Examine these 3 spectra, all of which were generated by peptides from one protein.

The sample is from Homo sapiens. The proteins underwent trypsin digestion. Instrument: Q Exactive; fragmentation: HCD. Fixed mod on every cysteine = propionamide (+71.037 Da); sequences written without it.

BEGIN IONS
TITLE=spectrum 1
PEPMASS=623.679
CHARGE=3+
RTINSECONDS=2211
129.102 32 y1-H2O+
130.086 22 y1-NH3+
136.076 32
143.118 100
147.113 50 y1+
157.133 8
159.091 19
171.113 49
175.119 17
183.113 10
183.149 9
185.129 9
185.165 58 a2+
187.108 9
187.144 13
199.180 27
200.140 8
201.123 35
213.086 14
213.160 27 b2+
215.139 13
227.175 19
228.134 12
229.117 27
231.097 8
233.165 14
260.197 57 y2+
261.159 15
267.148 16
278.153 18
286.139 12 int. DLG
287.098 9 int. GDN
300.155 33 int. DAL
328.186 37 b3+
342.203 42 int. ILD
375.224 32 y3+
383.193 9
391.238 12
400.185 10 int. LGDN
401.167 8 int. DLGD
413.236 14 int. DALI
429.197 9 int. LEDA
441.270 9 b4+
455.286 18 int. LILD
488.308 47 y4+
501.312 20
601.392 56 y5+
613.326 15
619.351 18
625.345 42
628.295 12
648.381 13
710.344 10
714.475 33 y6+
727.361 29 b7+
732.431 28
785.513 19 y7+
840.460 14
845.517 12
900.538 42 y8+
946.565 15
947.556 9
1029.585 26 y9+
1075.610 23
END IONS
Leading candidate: IVDLGDNLEDALILDIK
P(correct): 99%

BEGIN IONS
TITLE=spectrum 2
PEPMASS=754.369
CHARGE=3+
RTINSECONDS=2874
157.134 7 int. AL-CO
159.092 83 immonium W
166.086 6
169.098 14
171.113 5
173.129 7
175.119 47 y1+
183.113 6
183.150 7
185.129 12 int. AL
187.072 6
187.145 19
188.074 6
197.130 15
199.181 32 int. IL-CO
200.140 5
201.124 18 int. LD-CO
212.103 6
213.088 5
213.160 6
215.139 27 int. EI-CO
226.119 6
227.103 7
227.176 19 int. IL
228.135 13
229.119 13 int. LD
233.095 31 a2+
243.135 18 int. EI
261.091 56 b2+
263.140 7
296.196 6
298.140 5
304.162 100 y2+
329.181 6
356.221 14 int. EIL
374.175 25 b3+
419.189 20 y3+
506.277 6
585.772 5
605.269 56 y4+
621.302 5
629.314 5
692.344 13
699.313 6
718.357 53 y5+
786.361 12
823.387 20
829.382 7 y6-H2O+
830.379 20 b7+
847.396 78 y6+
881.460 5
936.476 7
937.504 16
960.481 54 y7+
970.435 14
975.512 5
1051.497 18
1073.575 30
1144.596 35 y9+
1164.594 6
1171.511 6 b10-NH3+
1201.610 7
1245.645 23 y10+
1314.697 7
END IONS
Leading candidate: MEILDNNWTALLELWDER
P(correct): 99%

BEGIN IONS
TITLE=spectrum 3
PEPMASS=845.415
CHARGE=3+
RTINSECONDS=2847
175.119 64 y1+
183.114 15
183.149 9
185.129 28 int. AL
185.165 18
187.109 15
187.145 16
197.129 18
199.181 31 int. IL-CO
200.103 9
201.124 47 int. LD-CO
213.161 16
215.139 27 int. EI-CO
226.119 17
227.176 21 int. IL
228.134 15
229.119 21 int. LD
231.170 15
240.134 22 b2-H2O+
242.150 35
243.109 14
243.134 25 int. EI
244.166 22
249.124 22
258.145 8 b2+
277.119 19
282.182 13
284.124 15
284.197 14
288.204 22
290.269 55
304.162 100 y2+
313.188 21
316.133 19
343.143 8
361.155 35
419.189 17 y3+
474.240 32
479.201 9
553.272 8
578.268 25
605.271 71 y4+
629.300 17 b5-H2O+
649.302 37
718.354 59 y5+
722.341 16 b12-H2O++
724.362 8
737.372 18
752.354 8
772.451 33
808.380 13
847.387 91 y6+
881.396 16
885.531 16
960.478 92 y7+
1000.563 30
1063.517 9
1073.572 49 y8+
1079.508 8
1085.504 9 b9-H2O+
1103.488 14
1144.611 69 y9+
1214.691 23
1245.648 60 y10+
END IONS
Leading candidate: EKM[Oxidation]EILDNNWTALLELWDER
P(correct): 99%

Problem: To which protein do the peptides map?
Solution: Spectrin alpha chain, erythrocytic 1 (SPTA1, P02549).